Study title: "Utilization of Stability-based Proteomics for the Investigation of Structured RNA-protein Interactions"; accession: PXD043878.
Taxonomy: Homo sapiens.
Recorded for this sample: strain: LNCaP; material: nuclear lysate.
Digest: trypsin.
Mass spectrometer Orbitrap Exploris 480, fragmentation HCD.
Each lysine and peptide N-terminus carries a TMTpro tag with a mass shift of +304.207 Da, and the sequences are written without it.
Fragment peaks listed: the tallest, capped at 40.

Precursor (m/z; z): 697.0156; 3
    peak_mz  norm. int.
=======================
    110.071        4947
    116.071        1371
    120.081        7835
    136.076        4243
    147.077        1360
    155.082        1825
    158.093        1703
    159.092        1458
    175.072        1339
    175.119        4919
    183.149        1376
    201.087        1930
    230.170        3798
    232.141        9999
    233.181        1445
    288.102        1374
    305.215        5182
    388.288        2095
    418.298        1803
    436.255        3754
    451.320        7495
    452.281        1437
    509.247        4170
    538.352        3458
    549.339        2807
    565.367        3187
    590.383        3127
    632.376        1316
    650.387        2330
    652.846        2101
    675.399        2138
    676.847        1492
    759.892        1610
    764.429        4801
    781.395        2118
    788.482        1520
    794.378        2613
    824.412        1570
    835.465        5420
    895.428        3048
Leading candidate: MLTNAMEVTGLDGNYR
Reliability: secure
PTMs: only the fixed ones
Theoretical neutral mass: 2088.0305 Da
Error: -2.6 ppm
Bond coverage: 9 of 15
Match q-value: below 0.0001
Species: Homo sapiens
Residues whose order the peaks leave open: M6-V8, G10-D12, G13-Y15
Identified fragments: 175.12 y1 +R, 509.25 y4 +GNY, 794.38 y7 +GLD, 895.43 y8 +T, 436.26 b1 +M, 549.34 b2 +L, 650.39 b3 +T, 764.43 b4 +N, 835.47 b5 +A, 158.09 y1-NH3, 632.38 b3-H2O, 136.08 imm(Y), 305.22 cleaved tag